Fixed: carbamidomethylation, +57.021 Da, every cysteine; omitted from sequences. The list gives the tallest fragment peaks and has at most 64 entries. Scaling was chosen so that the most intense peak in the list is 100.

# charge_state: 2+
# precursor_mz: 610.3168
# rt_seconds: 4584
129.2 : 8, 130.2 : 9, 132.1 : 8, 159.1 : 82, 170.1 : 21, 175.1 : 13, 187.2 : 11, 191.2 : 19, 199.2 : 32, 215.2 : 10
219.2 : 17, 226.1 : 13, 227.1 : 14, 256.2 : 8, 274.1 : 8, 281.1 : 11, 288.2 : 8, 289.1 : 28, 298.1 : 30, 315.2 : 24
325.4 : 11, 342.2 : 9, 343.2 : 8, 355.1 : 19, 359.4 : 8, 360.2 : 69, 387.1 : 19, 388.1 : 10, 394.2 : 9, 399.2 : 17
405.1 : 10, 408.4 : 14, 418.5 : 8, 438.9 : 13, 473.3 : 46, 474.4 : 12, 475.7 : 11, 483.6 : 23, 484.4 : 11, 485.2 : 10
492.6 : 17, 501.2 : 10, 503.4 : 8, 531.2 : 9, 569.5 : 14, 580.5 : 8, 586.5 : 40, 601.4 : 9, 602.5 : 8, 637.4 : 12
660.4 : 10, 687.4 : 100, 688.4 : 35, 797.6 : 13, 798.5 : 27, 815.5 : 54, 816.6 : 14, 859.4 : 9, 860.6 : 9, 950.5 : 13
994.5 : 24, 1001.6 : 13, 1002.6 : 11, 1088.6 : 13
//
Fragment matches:
ion	m/z
y1	175.1
y3	289.1
y4	360.2
y5	473.3
y6	586.5
y7	687.4
y8	815.5
y8++	408.4
y9	1001.6
y10	1088.6
b2	219.2
b3	405.1
y2-NH3	215.2
y4-H2O	342.2
y8-NH3	798.5
b3-H2O	387.1
a2	191.2
p-H2O++	601.4
imm(W)	159.1
y5 iso1	474.4
y7 iso1	688.4
y8 iso1	816.6
Rank 1: MSWQTLLAGGR
Probability: 0.99
Mods: none
Monoisotopic mass: 1218.6179 Da
Mass error: +0.9 ppm
Measured neutral mass: 1218.619 Da
Stretches of unproven order: none

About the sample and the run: Source species: Methylorubrum extorquens PA1. Experimental condition: strain: PA1; material: bacterial cells. Digestion enzyme: trypsin. MS/MS on Orbitrap Fusion, fragmentation by HCD. Low-resolution MS/MS; allow 0.5 m/z on fragment masses.